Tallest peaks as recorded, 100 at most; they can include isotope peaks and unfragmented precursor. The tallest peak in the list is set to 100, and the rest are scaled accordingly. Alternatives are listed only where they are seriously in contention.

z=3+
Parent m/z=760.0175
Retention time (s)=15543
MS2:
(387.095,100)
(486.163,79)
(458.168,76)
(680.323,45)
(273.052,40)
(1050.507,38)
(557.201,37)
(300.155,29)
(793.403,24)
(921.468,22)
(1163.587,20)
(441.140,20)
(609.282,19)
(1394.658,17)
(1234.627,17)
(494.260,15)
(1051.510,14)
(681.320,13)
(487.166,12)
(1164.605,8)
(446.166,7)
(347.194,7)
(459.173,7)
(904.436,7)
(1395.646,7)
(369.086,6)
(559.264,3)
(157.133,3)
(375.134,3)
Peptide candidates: {"C[Pyro-carbamidomethyl]ENVAIDVC[Carbamidomethyl]ALEQLADFAEK": "75%"}
Observed mass: 2277.031 Da
Ions assigned:
y3: 347.194
y4: 494.260
y5: 609.282
y6: 680.323
y7: 793.403
y8: 921.468
y9: 1050.507
y10: 1163.587
y11: 1234.627
y12: 1394.658
b2: 273.052
b3: 387.095
b4: 486.163
b5: 557.201
y8-17: 904.436
b3-18: 369.086
a4: 458.168
internal AID: 300.155
internal DVC[Carbamidomethyl]: 375.134
internal DVC[Carbamidomethyl]A: 446.166
a4 M+1: 459.173
b4 M+1: 487.166
y6 M+1: 681.320
y9 M+1: 1051.510

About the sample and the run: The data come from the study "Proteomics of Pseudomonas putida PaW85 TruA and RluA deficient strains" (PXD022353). Species of origin: Pseudomonas putida KT2440. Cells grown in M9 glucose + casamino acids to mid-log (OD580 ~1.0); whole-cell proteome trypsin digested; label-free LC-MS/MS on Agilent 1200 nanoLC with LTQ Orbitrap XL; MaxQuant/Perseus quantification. Sample details: strain: PaW85 (KT2440 isogenic); material: whole cells; genotype: truA deletion; medium: M9 glucose + casamino acids; time: mid-log phase. Proteins were cut into peptides with trypsin. Run on LTQ Orbitrap XL.